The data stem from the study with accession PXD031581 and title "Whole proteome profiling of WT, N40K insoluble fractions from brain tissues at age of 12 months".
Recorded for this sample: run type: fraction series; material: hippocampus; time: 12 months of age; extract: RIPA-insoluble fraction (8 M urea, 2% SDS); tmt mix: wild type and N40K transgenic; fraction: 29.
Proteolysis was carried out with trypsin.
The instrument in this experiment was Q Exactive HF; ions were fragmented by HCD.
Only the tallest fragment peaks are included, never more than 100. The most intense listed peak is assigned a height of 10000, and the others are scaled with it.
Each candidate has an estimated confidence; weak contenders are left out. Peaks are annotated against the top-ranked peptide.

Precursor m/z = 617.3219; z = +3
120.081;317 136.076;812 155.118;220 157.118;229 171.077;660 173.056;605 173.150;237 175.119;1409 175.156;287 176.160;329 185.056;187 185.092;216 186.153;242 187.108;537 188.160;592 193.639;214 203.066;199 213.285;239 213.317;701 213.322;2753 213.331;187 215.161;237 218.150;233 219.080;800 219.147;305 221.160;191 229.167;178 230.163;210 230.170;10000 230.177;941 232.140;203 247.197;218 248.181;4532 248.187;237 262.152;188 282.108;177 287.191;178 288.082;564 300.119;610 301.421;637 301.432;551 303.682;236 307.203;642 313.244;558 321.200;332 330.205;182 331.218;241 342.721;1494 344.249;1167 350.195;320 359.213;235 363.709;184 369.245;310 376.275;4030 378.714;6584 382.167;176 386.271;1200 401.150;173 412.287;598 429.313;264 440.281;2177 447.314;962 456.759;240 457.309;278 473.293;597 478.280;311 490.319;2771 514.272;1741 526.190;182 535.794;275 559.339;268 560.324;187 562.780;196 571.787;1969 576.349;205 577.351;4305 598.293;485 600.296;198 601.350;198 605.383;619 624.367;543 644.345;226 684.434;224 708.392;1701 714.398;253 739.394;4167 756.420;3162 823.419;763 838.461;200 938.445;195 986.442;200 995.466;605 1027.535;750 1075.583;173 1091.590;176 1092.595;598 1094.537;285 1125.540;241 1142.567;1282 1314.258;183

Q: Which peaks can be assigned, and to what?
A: 376.275 y1 | 490.319 y2 | 577.351 y3 | 708.392 y4 | 823.419 y5 | 938.445 y6 | 995.466 y7 | 1094.537 y8 | 386.271 b1 | 193.639 b1(2+) | 457.309 b2 | 321.200 b4(2+) | 756.420 b5 | 378.714 b5(2+) | 456.759 b7(2+) | 1027.535 b8 | 514.272 b8(2+) | 1142.567 b9 | 571.787 b9(2+) | 473.293 y2-NH3 | 559.339 y3-H2O | 560.324 y3-NH3 | 440.281 b2-NH3 | 624.367 b4-NH3 | 739.394 b5-NH3 | 838.461 b6-NH3 | 1125.540 b9-NH3 | 562.780 b9-H2O(2+) | 429.313 a2 | 173.056 GD internal | 185.056 SD-H2O internal | 185.092 PS internal | 203.066 SD internal | 219.080 MS internal | 282.108 PSD-H2O internal | 288.082 GDD internal | 300.119 PSD internal | 230.170 intact tag

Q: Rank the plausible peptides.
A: (tmt)-RAPSDVGDDMSNK(tmt)
Match probability: 99%

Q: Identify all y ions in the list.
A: y1, y2, y3, y4, y5, y6, y7 and y8.

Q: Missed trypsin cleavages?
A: The peptide has 1, after R1.